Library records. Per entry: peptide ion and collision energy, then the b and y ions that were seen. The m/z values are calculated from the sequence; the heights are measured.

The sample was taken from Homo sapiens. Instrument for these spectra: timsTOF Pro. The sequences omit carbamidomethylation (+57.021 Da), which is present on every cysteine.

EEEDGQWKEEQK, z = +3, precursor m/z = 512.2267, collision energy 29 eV
488.248 | 714 = y7++; 516.759 | 872 = y8++; 574.273 | 999 = y9++; 638.794 | 785 = y10++;
661.352 | 547 = y5; 694.784 | 951 = b11++; 847.431 | 824 = y6; 1002.416 | 904 = b8

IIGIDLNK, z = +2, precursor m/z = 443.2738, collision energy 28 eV
261.156 | 201 = y2; 284.197 | 210 = b3; 374.240 | 270 = y3; 489.267 | 264 = y4;
512.308 | 79 = b5; 659.372 | 999 = y6; 772.456 | 345 = y7

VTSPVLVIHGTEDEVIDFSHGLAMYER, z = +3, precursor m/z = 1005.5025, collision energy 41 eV
484.277 | 617 = b5; 597.361 | 716 = b6; 669.302 | 609 = y5; 696.429 | 553 = b7;
769.377 | 609 = y13++; 955.933 | 638 = y16++; 1034.968 | 999 = y18++; 1103.497 | 843 = y19++;
1160.039 | 553 = y20++; 1209.573 | 680 = y21++; 1210.567 | 432 = y10; 1266.115 | 687 = y22++;
1325.594 | 220 = y11